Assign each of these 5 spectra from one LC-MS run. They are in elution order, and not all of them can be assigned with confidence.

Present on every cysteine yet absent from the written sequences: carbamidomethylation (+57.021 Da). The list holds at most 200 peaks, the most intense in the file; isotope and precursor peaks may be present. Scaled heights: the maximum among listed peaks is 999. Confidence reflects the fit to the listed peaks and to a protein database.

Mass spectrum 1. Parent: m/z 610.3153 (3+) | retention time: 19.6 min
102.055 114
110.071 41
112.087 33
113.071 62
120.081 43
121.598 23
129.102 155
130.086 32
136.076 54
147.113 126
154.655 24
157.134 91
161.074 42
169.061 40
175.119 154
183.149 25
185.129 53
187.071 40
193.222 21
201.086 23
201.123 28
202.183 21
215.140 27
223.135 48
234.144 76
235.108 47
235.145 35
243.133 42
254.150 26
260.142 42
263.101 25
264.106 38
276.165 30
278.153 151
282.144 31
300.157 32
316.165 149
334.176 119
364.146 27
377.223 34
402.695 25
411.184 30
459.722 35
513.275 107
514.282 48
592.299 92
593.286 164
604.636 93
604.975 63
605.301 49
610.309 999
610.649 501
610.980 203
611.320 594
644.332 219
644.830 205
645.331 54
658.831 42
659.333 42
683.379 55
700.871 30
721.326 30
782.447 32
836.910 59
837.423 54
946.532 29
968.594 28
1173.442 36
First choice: RLQDIGVENTED[+14.0157]NRR, probability 55%; or RLQDIGVENTE[+14.0157]DNRR, probability 30%
The peaks do not settle the modification site.
Identified fragments (first sequence): 102.055: imm(E), 112.087: imm(R-NH3), 175.119: y1, 223.135: y3^2, 402.695: y6^2, 459.722: y7^2, 513.275: b4, 514.282: b4 M+1, 593.286: y10-H2O^2, 604.636: parent-NH3^3, 604.975: parent-NH3^3 M+1, 610.309: parent^3, 610.649: parent^3 M+1, 610.980: parent^3 M+2, 658.831: y11^2, 659.333: y11^2 M+1, 683.379: b6, 782.447: b7, 836.910: y14^2

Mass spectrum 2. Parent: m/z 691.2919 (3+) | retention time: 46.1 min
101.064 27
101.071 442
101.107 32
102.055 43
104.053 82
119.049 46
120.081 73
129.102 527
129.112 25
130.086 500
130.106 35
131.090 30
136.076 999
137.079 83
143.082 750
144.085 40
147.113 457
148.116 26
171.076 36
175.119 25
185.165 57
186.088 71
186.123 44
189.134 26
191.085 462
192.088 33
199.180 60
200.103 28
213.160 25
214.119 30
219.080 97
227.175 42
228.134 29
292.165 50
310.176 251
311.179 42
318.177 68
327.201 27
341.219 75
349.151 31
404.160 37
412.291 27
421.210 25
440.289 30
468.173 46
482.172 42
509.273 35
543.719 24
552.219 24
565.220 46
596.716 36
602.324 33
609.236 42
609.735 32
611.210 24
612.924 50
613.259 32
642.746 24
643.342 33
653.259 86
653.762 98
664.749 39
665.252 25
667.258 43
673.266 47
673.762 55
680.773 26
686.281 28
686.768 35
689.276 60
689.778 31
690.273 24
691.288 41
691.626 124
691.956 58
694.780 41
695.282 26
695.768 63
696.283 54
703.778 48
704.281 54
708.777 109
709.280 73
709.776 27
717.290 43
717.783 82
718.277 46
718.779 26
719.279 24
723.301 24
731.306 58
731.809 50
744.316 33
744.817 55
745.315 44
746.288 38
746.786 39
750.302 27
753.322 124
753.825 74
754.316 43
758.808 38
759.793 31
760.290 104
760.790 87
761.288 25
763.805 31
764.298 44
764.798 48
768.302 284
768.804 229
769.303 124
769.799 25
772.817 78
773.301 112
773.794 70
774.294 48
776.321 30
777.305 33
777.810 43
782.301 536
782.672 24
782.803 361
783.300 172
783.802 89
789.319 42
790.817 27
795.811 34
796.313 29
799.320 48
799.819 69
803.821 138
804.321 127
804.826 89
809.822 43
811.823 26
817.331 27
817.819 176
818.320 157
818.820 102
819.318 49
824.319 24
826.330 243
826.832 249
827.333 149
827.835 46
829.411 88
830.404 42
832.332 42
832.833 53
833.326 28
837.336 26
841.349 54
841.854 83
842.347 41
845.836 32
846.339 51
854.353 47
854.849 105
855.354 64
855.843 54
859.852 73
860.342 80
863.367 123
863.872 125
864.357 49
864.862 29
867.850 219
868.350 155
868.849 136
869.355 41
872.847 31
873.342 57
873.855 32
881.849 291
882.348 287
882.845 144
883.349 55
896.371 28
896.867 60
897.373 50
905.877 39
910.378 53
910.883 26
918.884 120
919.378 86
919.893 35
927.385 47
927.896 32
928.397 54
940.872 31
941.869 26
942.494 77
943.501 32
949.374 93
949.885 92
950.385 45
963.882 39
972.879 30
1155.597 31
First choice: SMQGYPFNPCLTEAQYK, carrying a calcium ion in place of two protons (+37.947 Da) at an undetermined site, probability 90%
Identified fragments: 101.071: imm(Q), 101.107: imm(K), 104.053: imm(M), 120.081: imm(F), 129.102: y1-H2O, 130.086: y1-NH3, 130.106: y1-H2O M+1, 131.090: y1-NH3 M+1, 136.076: imm(Y), 137.079: imm(Y) M+1, 147.113: y1, 148.116: y1 M+1, 191.085: a2, 192.088: a2 M+1, 219.080: b2, 292.165: y2-H2O, 310.176: y2, 311.179: y2 M+1, 349.151: internal QGY, 404.160: b4, 421.210: y3-NH3, 509.273: y4, 691.288: parent^3, 696.283: y11-NH3^2, 744.316: y12-H2O^2, 744.817: y12-NH3^2, 745.315: y12-NH3^2 M+1, 753.322: y12^2, 753.825: y12^2 M+1, 760.290: y6-NH3, 761.288: y6-NH3 M+1, 777.305: y6, 854.353: y14-H2O^2, 854.849: y14-NH3^2, 855.354: y14-NH3^2 M+1, 863.367: y14^2, 863.872: y14^2 M+1, 918.884: y15-NH3^2, 919.378: y15-NH3^2 M+1

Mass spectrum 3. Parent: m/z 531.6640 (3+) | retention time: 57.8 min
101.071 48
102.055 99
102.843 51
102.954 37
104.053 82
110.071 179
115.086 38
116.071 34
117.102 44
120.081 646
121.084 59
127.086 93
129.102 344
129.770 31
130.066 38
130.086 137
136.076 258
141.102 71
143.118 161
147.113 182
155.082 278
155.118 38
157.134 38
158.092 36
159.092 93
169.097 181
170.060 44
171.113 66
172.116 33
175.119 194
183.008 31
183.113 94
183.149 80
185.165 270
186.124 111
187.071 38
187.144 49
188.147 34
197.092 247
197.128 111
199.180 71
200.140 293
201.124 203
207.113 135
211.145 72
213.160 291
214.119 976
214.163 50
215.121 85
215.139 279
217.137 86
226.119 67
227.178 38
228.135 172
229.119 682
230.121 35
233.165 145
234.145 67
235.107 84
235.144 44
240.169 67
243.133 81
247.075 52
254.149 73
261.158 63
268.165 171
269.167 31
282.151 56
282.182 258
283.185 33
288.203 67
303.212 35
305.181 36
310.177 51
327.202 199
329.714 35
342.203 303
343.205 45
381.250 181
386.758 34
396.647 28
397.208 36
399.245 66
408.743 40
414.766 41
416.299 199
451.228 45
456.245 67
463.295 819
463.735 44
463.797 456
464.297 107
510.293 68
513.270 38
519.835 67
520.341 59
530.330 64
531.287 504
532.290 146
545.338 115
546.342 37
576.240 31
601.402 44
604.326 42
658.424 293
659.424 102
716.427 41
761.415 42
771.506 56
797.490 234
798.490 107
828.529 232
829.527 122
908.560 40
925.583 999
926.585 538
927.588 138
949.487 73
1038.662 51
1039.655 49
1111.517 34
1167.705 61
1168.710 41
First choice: VNIVEIPGILEVR[+14.0157]K, probability 55%; or VNIVEIPGILE[+14.0157]VRK, probability 25%
The peaks do not settle the modification site.
Identified fragments (first sequence): 102.055: imm(E), 129.102: y1-H2O, 130.086: y1-NH3, 147.113: y1, 186.124: a2, 197.092: b2-NH3, 200.140: y3-NH3^2, 214.119: b2, 215.121: b2 M+1, 268.165: internal IPG, 269.167: internal IPG M+1, 310.177: b3-NH3, 327.202: b3, 329.714: y5^2, 342.203: internal IVE, 343.205: internal IVE M+1, 381.250: internal IPGI, 397.208: internal EIPG, 414.766: y7^2, 416.299: y3, 456.245: internal NIVE, 463.295: y8^2, 463.797: y8^2 M+1, 464.297: y8^2 M+2, 510.293: internal PGILE, 519.835: y9^2, 520.341: y9^2 M+1, 545.338: y4, 546.342: y4 M+1, 658.424: y5, 659.424: y5 M+1, 771.506: y6, 828.529: y7, 829.527: y7 M+1, 908.560: y8-NH3, 925.583: y8, 926.585: y8 M+1, 927.588: y8 M+2, 1038.662: y9, 1167.705: y10, 1168.710: y10 M+1

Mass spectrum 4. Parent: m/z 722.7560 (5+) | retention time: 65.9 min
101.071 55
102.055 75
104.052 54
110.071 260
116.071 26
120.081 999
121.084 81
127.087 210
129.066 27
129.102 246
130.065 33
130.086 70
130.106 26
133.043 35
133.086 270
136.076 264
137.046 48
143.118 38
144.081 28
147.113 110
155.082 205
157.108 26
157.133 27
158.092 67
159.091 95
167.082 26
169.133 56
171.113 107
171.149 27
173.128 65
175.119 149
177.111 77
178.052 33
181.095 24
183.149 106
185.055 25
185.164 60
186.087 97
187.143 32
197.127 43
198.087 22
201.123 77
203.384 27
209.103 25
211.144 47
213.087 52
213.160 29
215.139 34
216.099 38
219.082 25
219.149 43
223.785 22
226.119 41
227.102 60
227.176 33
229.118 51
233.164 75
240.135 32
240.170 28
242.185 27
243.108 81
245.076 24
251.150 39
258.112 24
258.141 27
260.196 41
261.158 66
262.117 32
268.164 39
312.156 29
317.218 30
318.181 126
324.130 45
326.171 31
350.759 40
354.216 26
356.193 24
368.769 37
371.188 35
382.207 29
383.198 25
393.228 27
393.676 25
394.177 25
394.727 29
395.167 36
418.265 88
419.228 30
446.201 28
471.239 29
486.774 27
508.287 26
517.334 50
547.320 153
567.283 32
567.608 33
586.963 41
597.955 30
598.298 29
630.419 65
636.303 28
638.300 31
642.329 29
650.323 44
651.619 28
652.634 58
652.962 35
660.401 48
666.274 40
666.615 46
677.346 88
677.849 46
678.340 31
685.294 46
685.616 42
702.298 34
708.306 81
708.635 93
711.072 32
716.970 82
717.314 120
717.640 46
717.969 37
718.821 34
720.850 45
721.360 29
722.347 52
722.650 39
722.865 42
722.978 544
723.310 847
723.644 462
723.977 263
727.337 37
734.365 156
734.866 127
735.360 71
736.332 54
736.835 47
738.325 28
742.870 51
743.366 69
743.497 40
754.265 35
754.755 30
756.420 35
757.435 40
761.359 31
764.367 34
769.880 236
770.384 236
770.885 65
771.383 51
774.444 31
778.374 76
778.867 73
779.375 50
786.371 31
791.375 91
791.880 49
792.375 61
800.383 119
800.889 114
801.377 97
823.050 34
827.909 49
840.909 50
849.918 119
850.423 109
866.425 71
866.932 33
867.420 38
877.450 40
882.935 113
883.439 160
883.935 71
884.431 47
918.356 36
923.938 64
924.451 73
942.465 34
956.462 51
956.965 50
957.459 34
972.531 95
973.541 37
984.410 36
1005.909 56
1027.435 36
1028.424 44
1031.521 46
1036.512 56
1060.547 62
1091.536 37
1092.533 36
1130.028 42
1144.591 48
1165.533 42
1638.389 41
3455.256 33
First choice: GPINTDKYAAIHADAPEFVDMSVEQEILVTGIK plus a calcium ion in place of two protons (+37.947 Da), site not determined, probability 90%
Identified fragments: 101.071: imm(Q), 102.055: imm(E), 104.052: imm(M), 110.071: imm(H), 120.081: imm(F), 121.084: imm(F) M+1, 127.087: a2, 129.102: y1-H2O, 130.086: y1-NH3, 130.106: y1-H2O M+1, 136.076: imm(Y), 143.118: internal GI-CO, 147.113: y1, 155.082: b2, 171.113: internal GI, 183.149: internal PI-CO, 185.164: internal LV-CO, 198.087: internal NT-H2O, 201.123: y4-NH3^2, 209.103: internal HA, 211.144: internal PI, 213.160: internal LV, 216.099: internal NT, 219.082: internal MS, 227.102: internal PE, 227.176: internal IL, 240.170: a3, 242.185: y2-H2O, 251.150: internal IH, 260.196: y2, 268.164: b3, 317.218: y3, 324.130: internal HAD, 354.216: a4, 382.207: b4, 395.167: internal HADA, 418.265: y4, 419.228: internal YAAI, 517.334: y5, 630.419: y6, 677.346: y12^2, 677.849: y12^2 M+1, 734.365: b14^2, 734.866: b14^2 M+1, 742.870: y13^2, 743.366: y13^2 M+1, 743.497: y7, 761.359: b15-NH3^2, 769.880: b15^2, 770.384: b15^2 M+1, 770.885: b15^2 M+2, 771.383: b15^2 M+3, 791.375: y14-H2O^2, 791.880: y14-H2O^2 M+1, 792.375: y14-H2O^2 M+2, 800.383: y14^2, 800.889: y14^2 M+1, 840.909: y15-H2O^2, 849.918: y15^2, 850.423: y15^2 M+1, 882.935: b17^2, 883.439: b17^2 M+1, 883.935: b17^2 M+2, 884.431: b17^2 M+3, 942.465: b9-H2O, 956.462: b18^2, 956.965: b18^2 M+1, 957.459: b18^2 M+2, 1031.521: b10, 1036.512: y18^2, 1144.591: b11

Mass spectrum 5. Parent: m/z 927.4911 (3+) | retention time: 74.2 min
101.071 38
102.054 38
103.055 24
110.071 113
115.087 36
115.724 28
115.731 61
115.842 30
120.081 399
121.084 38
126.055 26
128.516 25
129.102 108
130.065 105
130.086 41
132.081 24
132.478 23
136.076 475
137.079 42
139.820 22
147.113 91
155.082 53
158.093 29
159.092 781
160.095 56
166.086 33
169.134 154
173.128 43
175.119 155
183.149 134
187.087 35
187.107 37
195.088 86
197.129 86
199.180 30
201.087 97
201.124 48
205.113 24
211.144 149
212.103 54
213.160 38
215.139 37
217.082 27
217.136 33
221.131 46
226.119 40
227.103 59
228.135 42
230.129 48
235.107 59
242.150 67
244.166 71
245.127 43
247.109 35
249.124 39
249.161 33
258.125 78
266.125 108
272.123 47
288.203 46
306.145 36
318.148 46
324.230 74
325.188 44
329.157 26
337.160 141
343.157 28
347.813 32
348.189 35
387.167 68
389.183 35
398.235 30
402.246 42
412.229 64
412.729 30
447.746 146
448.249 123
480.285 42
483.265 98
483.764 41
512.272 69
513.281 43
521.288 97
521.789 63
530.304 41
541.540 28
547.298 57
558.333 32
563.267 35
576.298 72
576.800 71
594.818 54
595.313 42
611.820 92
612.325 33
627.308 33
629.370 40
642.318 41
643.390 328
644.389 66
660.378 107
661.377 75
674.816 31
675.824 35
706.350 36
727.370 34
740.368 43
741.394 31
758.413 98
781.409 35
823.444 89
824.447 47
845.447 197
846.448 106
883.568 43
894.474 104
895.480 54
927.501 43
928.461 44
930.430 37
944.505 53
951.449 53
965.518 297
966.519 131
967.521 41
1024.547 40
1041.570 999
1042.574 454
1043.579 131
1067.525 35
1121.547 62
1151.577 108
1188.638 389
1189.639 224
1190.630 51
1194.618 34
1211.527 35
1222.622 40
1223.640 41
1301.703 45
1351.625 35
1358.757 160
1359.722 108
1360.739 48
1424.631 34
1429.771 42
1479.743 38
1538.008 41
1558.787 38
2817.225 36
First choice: GHAAPILYAAWAEAGLFP[+15.9949]IADLNNLR, probability 40%
Identified fragments: 102.054: imm(E), 110.071: imm(H), 120.081: imm(F), 121.084: imm(F) M+1, 136.076: imm(Y), 137.079: imm(Y) M+1, 158.093: y1-NH3, 159.092: imm(W), 160.095: imm(W) M+1, 175.119: y1, 183.149: internal PI-CO, 195.088: b2, 201.087: internal AE, 211.144: internal PI, 228.135: internal LN, 230.129: internal AW-CO, 235.107: internal YA, 242.150: internal AGL, 258.125: internal AW, 266.125: b3, 272.123: internal AEA, 288.203: y2, 306.145: internal YAA, 324.230: internal PIL, 337.160: b4, 348.189: internal LYA, 387.167: internal WAE, 402.246: y3, 412.229: b8^2, 412.729: b8^2 M+1, 447.746: b9^2, 448.249: b9^2 M+1, 483.265: b10^2, 483.764: b10^2 M+1, 512.272: y9-H2O^2, 521.288: y9^2, 521.789: y9^2 M+1, 547.298: b6, 576.298: b11^2, 576.800: b11^2 M+1, 594.818: y10^2, 611.820: b12^2, 612.325: b12^2 M+1, 629.370: y5, 660.378: b7, 661.377: b7 M+1, 727.370: y6-NH3, 740.368: b15^2, 823.444: b8, 824.447: b8 M+1, 894.474: b9, 895.480: b9 M+1, 965.518: b10, 966.519: b10 M+1, 967.521: b10 M+2, 1024.547: y9-NH3, 1041.570: y9, 1042.574: y9 M+1, 1043.579: y9 M+2, 1067.525: b21-H2O^2, 1151.577: b11, 1188.638: y10, 1189.639: y10 M+1, 1222.622: b12, 1301.703: y11, 1358.757: y12, 1429.771: y13, 1479.743: b15

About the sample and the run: Cleaved with trypsin. Acquisition: HCD on Q Exactive Plus.